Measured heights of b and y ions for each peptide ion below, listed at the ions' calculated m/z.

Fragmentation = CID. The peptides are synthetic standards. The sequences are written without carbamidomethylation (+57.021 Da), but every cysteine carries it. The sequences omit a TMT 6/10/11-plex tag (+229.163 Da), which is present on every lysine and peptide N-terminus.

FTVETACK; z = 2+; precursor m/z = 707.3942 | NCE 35
376.276 = 27.0 y1
377.239 = 50.0 b1
478.286 = 49.0 b2
519.279 = 1.0 y7++
536.306 = 53.0 y2
577.355 = 54.0 b3
607.344 = 40.0 y3
807.445 = 31.0 b5
837.434 = 78.0 y5
878.482 = 28.0 b6
936.502 = 55.0 y6
1037.550 = 100.0 y7
1038.513 = 34.0 b7

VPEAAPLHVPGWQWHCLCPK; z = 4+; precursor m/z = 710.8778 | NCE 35
329.239 = 2.0 b1
376.276 = 2.0 y1
473.328 = 8.0 y2
522.806 = 28.0 b8++
555.334 = 3.0 b3
566.613 = 1.0 y11+++
572.340 = 26.0 b9++
620.866 = 1.0 b10++
626.371 = 3.0 b4
633.359 = 4.0 y3
645.322 = 4.0 y13+++
679.339 = 3.0 y8++
683.017 = 2.0 y14+++
697.408 = 10.0 b5
699.023 = 4.0 b16+++
736.717 = 2.0 b17+++
742.417 = 1.0 b12++
746.443 = 4.0 y4
762.726 = 4.0 y17+++
772.379 = 2.0 y9++
790.061 = 4.0 b18+++
800.889 = 3.0 y10++
806.446 = 2.0 b13++
838.091 = 4.0 y19+++
849.416 = 100.0 y11++
899.486 = 12.0 b14++
906.474 = 5.0 y5
907.545 = 16.0 b7
968.015 = 5.0 b15++
1043.533 = 2.0 y6
1044.604 = 2.0 b8
1072.548 = 1.0 y15++
1143.672 = 1.0 b9

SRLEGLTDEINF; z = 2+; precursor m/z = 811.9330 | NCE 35
280.129 = 2.0 y2
443.271 = 2.0 b6++
473.303 = 2.0 b2
493.795 = 3.0 b7++
551.309 = 83.0 b8++
586.387 = 2.0 b3
615.830 = 50.0 b9++
672.372 = 23.0 b10++
715.430 = 14.0 b4
729.393 = 100.0 b11++
738.330 = 11.0 y6
772.451 = 2.0 b5
885.536 = 5.0 b6
908.436 = 1.0 y8
986.583 = 2.0 b7
1101.610 = 9.0 b8
1230.653 = 10.0 b9
1343.737 = 9.0 b10

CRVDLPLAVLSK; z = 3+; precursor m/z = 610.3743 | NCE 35
273.655 = 1.0 b2++
376.276 = 12.0 y1
380.702 = 22.0 b4++
437.244 = 7.0 b5++
463.308 = 21.0 y2
485.771 = 2.0 b6++
535.363 = 1.0 y8++
542.313 = 1.0 b7++
546.302 = 2.0 b2
576.392 = 16.0 y3
577.831 = 18.0 b8++
592.876 = 100.0 y9++
627.366 = 22.0 b9++
675.460 = 6.0 y4
683.908 = 7.0 b10++
727.424 = 7.0 b11++
746.497 = 3.0 y5
760.397 = 1.0 b4
873.481 = 1.0 b5
956.634 = 4.0 y7
1069.718 = 4.0 y8
1083.618 = 1.0 b7

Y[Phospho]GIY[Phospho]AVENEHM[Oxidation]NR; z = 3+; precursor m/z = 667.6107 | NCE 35
218.602 = 1.2 y3++
287.132 = 20.9 y4++
289.162 = 15.1 y2
351.653 = 7.0 y5++
408.674 = 62.8 y6++
436.197 = 38.4 y3
473.200 = 81.4 b1
522.730 = 36.1 y8++
530.221 = 11.6 b2
558.249 = 31.4 y9++
573.256 = 65.1 y4
643.305 = 100.0 b3
679.763 = 16.3 y10++
702.299 = 24.4 y5
736.305 = 9.3 y11++
764.816 = 18.6 y12++
783.317 = 44.2 b10++
816.342 = 68.6 y6
856.835 = 17.4 b11++
886.335 = 67.5 b4
913.857 = 34.9 b12++
945.384 = 52.3 y7
957.372 = 94.2 b5
1044.453 = 7.0 y8
1056.441 = 73.3 b6
1115.490 = 3.5 y9
1185.483 = 40.7 b7
1299.526 = 5.8 b8
1428.569 = 12.8 b9

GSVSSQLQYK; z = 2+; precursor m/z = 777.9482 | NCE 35
287.192 = 10.0 b1
374.224 = 44.0 b2
376.276 = 58.0 y1
454.774 = 4.0 y5++
473.292 = 38.0 b3
539.339 = 100.0 y2
541.806 = 6.0 y7++
560.324 = 45.0 b4
591.340 = 2.0 y8++
647.356 = 30.0 b5
667.398 = 67.0 y3
780.482 = 4.0 y4
888.499 = 56.0 b7
908.540 = 25.0 y5
995.572 = 46.0 y6
1016.557 = 83.0 b8
1082.604 = 76.0 y7
1179.621 = 41.0 b9
1181.673 = 24.0 y8
1268.705 = 14.0 y9

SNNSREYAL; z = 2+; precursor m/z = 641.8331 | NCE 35
203.139 = 3.0 y2
317.202 = 7.0 b1
366.202 = 1.0 y3
394.714 = 30.0 b5++
431.245 = 8.0 b2
459.236 = 47.0 b6++
540.767 = 52.0 b7++
545.288 = 23.0 b3
576.286 = 100.0 b8++
632.320 = 51.0 b4
651.346 = 4.0 y5
738.378 = 13.0 y6
788.421 = 3.0 b5
852.421 = 10.0 y7
917.464 = 2.0 b6
966.464 = 19.0 y8
1080.527 = 3.0 b7
1151.564 = 2.0 b8

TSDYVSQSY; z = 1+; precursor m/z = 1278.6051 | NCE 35
418.250 = 3.0 b2
533.277 = 100.0 b3
696.340 = 65.0 b4
795.409 = 97.0 b5
882.441 = 38.0 b6
948.395 = 2.0 y8
1010.499 = 77.0 b7
1097.531 = 71.0 b8

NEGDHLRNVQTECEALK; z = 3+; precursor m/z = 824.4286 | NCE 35
344.213 = 2.0 b1
345.223 = 1.0 y4++
376.276 = 9.0 y1
391.685 = 3.0 b5++
473.256 = 9.0 b2
489.360 = 5.0 y2
526.278 = 2.0 b7++
530.277 = 2.0 b3
560.397 = 10.0 y3
583.299 = 3.0 b8++
632.833 = 2.0 b9++
645.304 = 45.0 b4
689.440 = 4.0 y4
696.863 = 6.0 b10++
710.869 = 1.0 y10++
747.387 = 5.0 b11++
782.363 = 5.0 b5
788.919 = 5.0 y11++
811.908 = 9.0 b12++
845.461 = 3.0 y12++
849.470 = 8.0 y5
891.923 = 3.0 b13++
895.447 = 2.0 b6
913.991 = 100.0 y13++
956.444 = 11.0 b14++
971.504 = 2.0 y14++
978.513 = 7.0 y6
991.963 = 7.0 b15++
1000.015 = 7.0 y15++
1048.505 = 9.0 b16++
1064.536 = 3.0 y16++
1079.560 = 6.0 y7
1207.619 = 2.0 y8
1306.687 = 1.0 y9
1420.730 = 2.0 y10
1493.766 = 2.0 b11

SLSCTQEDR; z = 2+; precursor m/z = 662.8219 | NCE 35
290.146 = 37.5 y2
317.202 = 25.0 b1
430.286 = 12.5 b2
517.318 = 12.5 b3
648.295 = 12.5 y5
778.397 = 12.5 b5
895.357 = 25.0 y7
906.455 = 12.5 b6
1008.441 = 12.5 y8
1035.498 = 75.0 b7
1150.525 = 100.0 b8

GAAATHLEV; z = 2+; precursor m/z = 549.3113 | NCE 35
369.708 = 56.0 b6++
426.250 = 46.0 b7++
490.772 = 100.0 b8++
497.272 = 2.0 y4
500.303 = 7.0 b4
601.351 = 14.0 b5
738.410 = 9.0 b6
851.494 = 2.0 b7